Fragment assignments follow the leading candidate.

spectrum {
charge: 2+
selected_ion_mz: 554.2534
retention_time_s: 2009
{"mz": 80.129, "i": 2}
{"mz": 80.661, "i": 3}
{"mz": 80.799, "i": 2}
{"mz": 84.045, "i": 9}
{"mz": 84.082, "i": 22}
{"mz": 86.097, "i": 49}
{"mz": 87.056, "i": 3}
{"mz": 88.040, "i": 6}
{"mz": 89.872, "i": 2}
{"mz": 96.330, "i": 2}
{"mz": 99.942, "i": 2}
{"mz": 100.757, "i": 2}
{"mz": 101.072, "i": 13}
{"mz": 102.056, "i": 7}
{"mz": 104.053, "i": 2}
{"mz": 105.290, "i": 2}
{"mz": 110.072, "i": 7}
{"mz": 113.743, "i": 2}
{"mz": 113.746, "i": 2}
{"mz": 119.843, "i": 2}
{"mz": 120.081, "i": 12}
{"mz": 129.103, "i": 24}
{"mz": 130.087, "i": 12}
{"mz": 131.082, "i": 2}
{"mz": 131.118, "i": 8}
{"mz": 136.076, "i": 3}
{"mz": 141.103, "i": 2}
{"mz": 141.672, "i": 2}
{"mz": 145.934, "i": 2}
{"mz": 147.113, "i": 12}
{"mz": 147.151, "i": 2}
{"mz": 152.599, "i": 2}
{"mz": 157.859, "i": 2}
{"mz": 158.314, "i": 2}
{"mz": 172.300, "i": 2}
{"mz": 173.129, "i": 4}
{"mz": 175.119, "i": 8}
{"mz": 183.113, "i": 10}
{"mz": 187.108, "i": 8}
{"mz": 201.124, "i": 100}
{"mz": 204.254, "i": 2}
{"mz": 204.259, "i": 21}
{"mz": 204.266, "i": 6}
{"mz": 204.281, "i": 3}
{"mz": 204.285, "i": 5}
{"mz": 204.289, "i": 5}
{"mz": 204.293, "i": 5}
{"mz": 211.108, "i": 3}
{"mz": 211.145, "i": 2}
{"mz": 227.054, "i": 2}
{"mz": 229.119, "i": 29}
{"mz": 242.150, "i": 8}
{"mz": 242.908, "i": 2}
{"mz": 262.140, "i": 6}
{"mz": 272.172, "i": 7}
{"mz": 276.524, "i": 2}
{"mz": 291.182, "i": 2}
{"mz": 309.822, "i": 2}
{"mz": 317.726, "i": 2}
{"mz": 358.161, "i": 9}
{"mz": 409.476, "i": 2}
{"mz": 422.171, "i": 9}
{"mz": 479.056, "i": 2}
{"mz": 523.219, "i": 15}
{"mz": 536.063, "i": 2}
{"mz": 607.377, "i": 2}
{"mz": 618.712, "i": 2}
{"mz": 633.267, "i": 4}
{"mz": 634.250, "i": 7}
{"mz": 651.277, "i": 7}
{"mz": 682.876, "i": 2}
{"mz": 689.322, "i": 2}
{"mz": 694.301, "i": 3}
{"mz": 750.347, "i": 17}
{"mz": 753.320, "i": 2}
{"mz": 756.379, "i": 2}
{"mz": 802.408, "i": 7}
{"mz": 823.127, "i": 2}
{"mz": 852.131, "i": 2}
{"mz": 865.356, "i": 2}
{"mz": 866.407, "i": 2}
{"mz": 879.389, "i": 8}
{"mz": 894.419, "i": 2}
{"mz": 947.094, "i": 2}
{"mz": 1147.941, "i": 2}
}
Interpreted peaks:
m/z 201.12: a2
m/z 86.10: immonium L/I
m/z 229.12: b2
m/z 129.10: y1-18
m/z 84.08: immonium K-17
m/z 750.35: y6
m/z 523.22: y4
m/z 101.07: immonium Q
m/z 147.11: y1
m/z 130.09: y1-17
m/z 358.16: b3
m/z 422.17: y3
m/z 84.05: immonium E-18
m/z 879.39: y7
m/z 102.06: immonium E
m/z 634.25: y5-17
m/z 651.28: y5
m/z 88.04: a1
m/z 262.14: y2
m/z 633.27: y5-18
m/z 211.11: b2-18
Best match: DLEVQTC(+57.02)DK - 99%
Molecular formula: C44H74N12O19S
Matched intensity: 62%
Bonds covered: 7 of 8
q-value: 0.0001
Observed mass: 1106.492 Da
Stretches of unproven order: D1-L2

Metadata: The proteins had been digested by trypsin. The instrument in this experiment was Q Exactive.